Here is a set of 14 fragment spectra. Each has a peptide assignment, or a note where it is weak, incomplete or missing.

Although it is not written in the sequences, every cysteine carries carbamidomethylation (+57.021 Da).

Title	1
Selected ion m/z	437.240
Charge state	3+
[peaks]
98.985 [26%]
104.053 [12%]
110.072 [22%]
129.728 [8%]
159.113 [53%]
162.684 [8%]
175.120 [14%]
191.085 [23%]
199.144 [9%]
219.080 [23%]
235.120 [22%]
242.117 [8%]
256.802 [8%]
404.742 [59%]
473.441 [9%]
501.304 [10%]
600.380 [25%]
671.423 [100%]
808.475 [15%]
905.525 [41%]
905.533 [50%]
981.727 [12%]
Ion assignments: 175.120 y1 +R; 600.380 y5; 671.423 y6 +A; 808.475 y7 +H; 404.742 y7^2+; 905.533 y8 +P; 159.113 a2; 191.085 internal-SM-CO; 219.080 internal-SM; 235.120 internal-PH; 104.053 immonium M; 110.072 immonium H
Top candidate: VSMSPHAVNIVR [90%]
PTMs: none
Share of listed intensity explained: 75%
Backbone bonds with an ion: 5 of 11

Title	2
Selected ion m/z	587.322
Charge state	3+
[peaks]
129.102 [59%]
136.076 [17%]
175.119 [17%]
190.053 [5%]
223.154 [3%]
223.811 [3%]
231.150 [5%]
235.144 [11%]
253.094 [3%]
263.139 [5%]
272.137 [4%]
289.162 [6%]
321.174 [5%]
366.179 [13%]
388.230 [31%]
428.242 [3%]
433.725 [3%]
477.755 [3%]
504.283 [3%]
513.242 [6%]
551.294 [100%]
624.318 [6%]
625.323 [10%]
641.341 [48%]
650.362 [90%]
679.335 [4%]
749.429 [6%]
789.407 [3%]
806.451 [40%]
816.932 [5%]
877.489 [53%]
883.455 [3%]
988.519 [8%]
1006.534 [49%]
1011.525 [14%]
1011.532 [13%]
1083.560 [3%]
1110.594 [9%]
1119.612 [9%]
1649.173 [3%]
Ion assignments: 175.119 y1 +R; 289.162 y2 +N; 388.230 y3 +V; 551.294 y4 +Y; 650.362 y5 +V; 749.429 y6 +V; 806.451 y7 +G; 877.489 y8 +A; 1006.534 y9 +E; 1119.612 y10 +I; 504.283 b4; 641.341 b5 +H; 321.174 b5^2+; 477.755 b8^2+ +IEA; 1011.525 b9 +G; 1110.594 b10 +V; 272.137 y2-NH3; 988.519 y9-H2O; 624.318 b5-NH3; 433.725 b7-NH3^2+; 235.144 internal-VY-CO; 253.094 internal-DH; 263.139 internal-VY; 366.179 internal-LDH; 513.242 internal-FLDH; 136.076 immonium Y
Top candidate: KFLDHIEAGVVYVNR [99%]
PTMs: none
Share of listed intensity explained: 82%
Backbone bonds with an ion: 11 of 14

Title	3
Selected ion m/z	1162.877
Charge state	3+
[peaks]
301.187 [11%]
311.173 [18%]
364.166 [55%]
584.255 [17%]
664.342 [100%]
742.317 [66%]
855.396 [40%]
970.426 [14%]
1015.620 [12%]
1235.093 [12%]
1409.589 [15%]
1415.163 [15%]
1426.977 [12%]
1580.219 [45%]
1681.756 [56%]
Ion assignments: 364.166 y3 +CGK; 584.255 y5 +GY; 742.317 y7 +GT; 855.396 y8 +I; 970.426 y9 +D; 1409.589 y12 +FEY; 1681.756 y15 +GSK; 1415.163 y25^2+; 311.173 b4-H2O
Top candidate: GASISGNAFDVLQSIDMVGSKFEYDIGTGYCGK [90%]
PTMs: only the fixed ones
Share of listed intensity explained: 61%
Backbone bonds with an ion: 8 of 32

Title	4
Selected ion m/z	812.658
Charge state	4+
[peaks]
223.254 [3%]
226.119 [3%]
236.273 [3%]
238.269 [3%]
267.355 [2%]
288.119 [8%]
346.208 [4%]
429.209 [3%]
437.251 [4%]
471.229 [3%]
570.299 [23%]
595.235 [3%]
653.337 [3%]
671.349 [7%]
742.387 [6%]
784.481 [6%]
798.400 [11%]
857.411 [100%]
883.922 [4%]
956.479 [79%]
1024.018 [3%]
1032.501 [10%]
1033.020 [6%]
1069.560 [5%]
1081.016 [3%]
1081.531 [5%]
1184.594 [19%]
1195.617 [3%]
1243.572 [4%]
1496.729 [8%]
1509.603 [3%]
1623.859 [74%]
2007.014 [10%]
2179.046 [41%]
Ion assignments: 346.208 y3 +AQK; 1195.617 y10; 1496.729 y12 +WD; 798.400 y13^2+ +V; 2007.014 y17; 1032.501 y18^2+ +G; 2179.046 y19 +D; 471.229 b4; 570.299 b5 +V; 671.349 b6 +T; 742.387 b7 +A; 857.411 b8 +D; 429.209 b8^2+; 956.479 b9 +V; 1069.560 b10 +I; 1184.594 b11 +D; 1024.018 y18-NH3^2+; 1081.016 y19-H2O^2+; 1081.531 y19-NH3^2+; 653.337 b6-H2O; 226.119 internal-PQ; 288.119 internal-TAD
Top candidate: RGQEVTADVIDGPQSVVWDEAENRLHAQK [90%]
PTMs: none
Share of listed intensity explained: 76%
Backbone bonds with an ion: 13 of 28

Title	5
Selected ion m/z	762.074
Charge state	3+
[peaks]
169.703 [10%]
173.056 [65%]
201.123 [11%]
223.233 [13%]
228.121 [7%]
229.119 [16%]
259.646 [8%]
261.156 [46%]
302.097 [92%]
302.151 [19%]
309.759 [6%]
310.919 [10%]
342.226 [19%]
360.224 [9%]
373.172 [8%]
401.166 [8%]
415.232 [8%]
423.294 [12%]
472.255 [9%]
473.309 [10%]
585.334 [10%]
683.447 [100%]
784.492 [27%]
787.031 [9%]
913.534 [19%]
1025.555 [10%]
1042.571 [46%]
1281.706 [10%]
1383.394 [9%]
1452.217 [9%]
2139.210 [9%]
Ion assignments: 261.156 y2 +NK; 360.224 y3 +V; 473.309 y4 +L; 683.447 y6 +PL; 342.226 y6^2+; 784.492 y7 +T; 913.534 y8 +E; 1042.571 y9 +E; 173.056 b2 +GD; 302.097 b3 +E; 401.166 b4 +V; 1025.555 y9-NH3; 1281.706 y12-H2O; 373.172 a4; 201.123 internal-TV; 229.119 internal-EV; 302.151 internal-PGF; 415.232 internal-PGFI; 423.294 internal-PLLV; 585.334 internal-PGFILG
Top candidate: GDEVGPGFILGTVEETPLLVNK [90%]
PTMs: none
Share of listed intensity explained: 85%
Backbone bonds with an ion: 10 of 21

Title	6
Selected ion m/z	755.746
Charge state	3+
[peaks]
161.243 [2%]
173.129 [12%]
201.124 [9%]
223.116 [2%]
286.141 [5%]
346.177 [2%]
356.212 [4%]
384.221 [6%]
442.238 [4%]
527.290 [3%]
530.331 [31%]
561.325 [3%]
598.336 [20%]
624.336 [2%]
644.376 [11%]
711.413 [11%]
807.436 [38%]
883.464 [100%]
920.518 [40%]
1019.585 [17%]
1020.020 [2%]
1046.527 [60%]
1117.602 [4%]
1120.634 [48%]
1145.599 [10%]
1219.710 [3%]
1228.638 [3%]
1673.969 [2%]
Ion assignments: 530.331 y5; 644.376 y6 +N; 807.436 y7 +Y; 920.518 y8 +I; 1019.585 y9 +V; 1120.634 y10 +T; 1219.710 y11 +V; 527.290 b5; 598.336 b6 +A; 711.413 b7 +L; 356.212 b7^2+; 883.464 b9 +GD; 442.238 b9^2+; 1046.527 b10 +Y; 1145.599 b11 +V; 1228.638 b12-H2O; 1117.602 a11; 173.129 internal-VT-CO; 201.124 internal-VT; 286.141 internal-LGD; 384.221 internal-PASK
Top candidate: RVEAAALGDYVTVIYNPASKK [99%]
PTMs: none
Share of listed intensity explained: 96%
Backbone bonds with an ion: 11 of 20

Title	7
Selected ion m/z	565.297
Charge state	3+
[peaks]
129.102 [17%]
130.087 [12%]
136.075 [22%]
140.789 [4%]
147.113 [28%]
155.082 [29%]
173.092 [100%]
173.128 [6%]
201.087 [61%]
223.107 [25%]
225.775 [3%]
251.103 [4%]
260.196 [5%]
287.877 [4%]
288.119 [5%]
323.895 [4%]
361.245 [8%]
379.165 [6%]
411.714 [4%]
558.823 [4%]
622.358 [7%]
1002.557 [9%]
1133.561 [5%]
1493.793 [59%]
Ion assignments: 147.113 y1 +K; 260.196 y2 +L; 361.245 y3 +T; 1002.557 y8; 622.358 y10^2+ +QI; 1493.793 y12 +SY; 201.087 b2 +AE; 288.119 b3 +S; 129.102 y1-H2O; 130.087 y1-NH3; 173.092 a2; 223.107 internal-SY-CO; 251.103 internal-SY; 136.075 immonium Y
Top candidate: AESYQILQREDTLK [99%]
PTMs: none
Share of listed intensity explained: 84%
Backbone bonds with an ion: 7 of 13

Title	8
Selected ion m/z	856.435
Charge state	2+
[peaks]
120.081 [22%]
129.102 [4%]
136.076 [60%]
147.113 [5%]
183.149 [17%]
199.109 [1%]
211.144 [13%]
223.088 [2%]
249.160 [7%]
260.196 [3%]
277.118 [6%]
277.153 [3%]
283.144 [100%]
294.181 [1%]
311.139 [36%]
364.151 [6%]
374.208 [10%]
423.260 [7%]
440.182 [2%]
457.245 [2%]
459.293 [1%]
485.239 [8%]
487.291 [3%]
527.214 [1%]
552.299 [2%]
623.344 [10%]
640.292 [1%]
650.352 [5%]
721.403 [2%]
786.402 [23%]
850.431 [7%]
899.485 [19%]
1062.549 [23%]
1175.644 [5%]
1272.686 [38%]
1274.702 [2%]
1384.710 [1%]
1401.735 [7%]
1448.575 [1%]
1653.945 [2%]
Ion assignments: 147.113 y1 +K; 260.196 y2 +L; 423.260 y3 +Y; 552.299 y4 +E; 623.344 y5 +A; 786.402 y6 +Y; 899.485 y7 +L; 1062.549 y8 +Y; 1175.644 y9 +L; 1272.686 y10 +P; 1401.735 y11 +E; 311.139 b2 +YF; 440.182 b3 +E; 129.102 y1-H2O; 1384.710 y11-NH3; 283.144 a2; 183.149 internal-PL-CO; 211.144 internal-PL; 249.160 internal-LY-CO; 277.118 internal-FE; 277.153 internal-LY; 364.151 internal-YAE; 374.208 internal-PLY; 487.291 internal-PLYL; 527.214 internal-YAEY; 650.352 internal-PLYLY; 120.081 immonium F; 136.076 immonium Y
Top candidate: YFEPLYLYAEYLK [99%]
PTMs: none
Share of listed intensity explained: 93%
Backbone bonds with an ion: 11 of 12

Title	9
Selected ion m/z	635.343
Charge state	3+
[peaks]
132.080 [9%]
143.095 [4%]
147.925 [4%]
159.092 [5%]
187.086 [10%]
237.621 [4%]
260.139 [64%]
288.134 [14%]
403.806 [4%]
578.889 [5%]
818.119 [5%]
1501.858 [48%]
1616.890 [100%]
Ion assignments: 1501.858 y13; 1616.890 y14 +D; 288.134 b2 +TW; 260.139 a2; 159.092 immonium W
Top candidate: TWDGQKGRVESFLRPK [60%]

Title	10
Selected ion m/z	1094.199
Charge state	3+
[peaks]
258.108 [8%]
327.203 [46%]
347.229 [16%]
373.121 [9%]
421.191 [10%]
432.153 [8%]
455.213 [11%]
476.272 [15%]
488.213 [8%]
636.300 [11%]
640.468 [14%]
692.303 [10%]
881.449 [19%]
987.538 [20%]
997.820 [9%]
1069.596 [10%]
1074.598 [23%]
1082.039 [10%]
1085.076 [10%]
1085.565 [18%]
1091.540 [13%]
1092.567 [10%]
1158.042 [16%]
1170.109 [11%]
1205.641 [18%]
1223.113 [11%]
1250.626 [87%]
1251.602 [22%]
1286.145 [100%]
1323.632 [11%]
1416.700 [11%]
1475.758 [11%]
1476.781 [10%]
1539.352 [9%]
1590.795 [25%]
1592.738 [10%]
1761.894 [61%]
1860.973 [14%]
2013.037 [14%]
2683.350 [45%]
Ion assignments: 347.229 y3 +TVK; 476.272 y4 +E; 636.300 y5 +C; 1091.540 y9; 1158.042 y19^2+; 1250.626 y21^2+ +GK; 1286.145 y22^2+ +A; 997.820 y25^3+ +CFL; 432.153 b4-H2O; 692.303 b6-H2O; 421.191 internal-CFL
Top candidate: STTCFLAGKEPNEREEINLLNEVCETVK [90%]
PTMs: only the fixed ones
Share of listed intensity explained: 37%
Backbone bonds with an ion: 8 of 27

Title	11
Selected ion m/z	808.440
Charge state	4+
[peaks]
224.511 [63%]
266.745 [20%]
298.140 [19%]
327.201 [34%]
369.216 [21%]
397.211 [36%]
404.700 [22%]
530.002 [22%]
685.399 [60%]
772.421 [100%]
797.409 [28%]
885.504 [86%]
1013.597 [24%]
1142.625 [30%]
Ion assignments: 685.399 y6; 772.421 y7 +S; 885.504 y8 +I; 1013.597 y9 +K; 1142.625 y10 +E; 327.201 b3 +NVL
Top candidate: NVLDSVIDATLKEVSLEYVEKISPEQIAK [60%]

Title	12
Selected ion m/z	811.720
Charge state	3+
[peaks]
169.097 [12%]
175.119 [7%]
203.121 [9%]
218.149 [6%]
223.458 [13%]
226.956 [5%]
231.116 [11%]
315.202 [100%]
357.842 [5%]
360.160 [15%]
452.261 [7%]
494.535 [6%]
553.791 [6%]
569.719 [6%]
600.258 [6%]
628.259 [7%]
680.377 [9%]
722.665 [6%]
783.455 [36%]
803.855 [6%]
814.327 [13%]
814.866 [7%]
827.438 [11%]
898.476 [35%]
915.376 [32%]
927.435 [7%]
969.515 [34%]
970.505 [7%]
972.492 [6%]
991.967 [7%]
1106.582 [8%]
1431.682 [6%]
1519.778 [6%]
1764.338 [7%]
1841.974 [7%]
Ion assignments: 218.149 y2 +AK; 315.202 y3 +P; 452.261 y4 +H; 680.377 y6 +VE; 827.438 y7 +F; 898.476 y8 +A; 969.515 y9 +A; 1106.582 y10 +H; 553.791 y10^2+; 231.116 b2 +VM; 360.160 b3 +E; 628.259 b5 +MH; 814.327 b7 +GE; 915.376 b8 +T; 803.855 b15^2+; 203.121 a2; 169.097 internal-PA
Top candidate: VMEMHGETPPAFHAAFVEHPAK [99%]
PTMs: none
Share of listed intensity explained: 68%
Backbone bonds with an ion: 13 of 21

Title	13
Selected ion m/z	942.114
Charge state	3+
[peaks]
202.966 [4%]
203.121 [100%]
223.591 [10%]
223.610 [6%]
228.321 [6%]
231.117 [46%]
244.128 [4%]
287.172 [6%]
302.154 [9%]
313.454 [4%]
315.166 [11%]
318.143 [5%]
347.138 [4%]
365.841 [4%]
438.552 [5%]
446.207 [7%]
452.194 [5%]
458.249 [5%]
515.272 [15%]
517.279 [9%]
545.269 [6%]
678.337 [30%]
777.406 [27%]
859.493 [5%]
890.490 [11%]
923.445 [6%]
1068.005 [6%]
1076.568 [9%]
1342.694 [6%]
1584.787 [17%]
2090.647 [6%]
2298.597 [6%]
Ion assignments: 458.249 y3 +PWR; 515.272 y4 +G; 678.337 y5 +Y; 777.406 y6 +V; 890.490 y7 +L; 1076.568 y8 +W; 231.117 b2 +MV; 302.154 b3 +A; 446.207 b5 +SG; 203.121 a2; 244.128 internal-SGV; 315.166 internal-VASG; 318.143 internal-YGP
Top candidate: MVASGVFSTMQTGADGAHWLVYGPWR [90%]
PTMs: none
Share of listed intensity explained: 70%
Backbone bonds with an ion: 9 of 25

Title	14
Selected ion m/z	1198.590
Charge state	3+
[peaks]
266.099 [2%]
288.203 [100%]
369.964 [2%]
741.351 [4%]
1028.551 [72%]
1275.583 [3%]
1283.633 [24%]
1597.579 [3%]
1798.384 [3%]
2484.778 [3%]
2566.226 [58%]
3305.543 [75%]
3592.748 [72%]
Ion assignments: 288.203 y2 +IR; 1028.551 y9; 2566.226 b22; 1283.633 b22^2+
Top candidate: GWLSLFSESENAGNRWEFLARDPPGNIFDIR [60%]

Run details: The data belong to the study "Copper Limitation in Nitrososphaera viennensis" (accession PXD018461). In terms of species, the sample is from Nitrososphaera viennensis EN76. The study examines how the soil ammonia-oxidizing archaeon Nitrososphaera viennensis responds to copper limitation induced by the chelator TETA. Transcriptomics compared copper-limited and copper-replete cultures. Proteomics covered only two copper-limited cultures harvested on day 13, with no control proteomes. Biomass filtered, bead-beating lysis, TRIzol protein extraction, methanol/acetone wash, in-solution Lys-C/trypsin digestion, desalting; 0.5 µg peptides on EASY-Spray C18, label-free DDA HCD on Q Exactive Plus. Protease: trypsin. Instrument: Q Exactive Plus. The peak lists were processed by MaxQuant, which moves fragments of known charge to their 1+ m/z.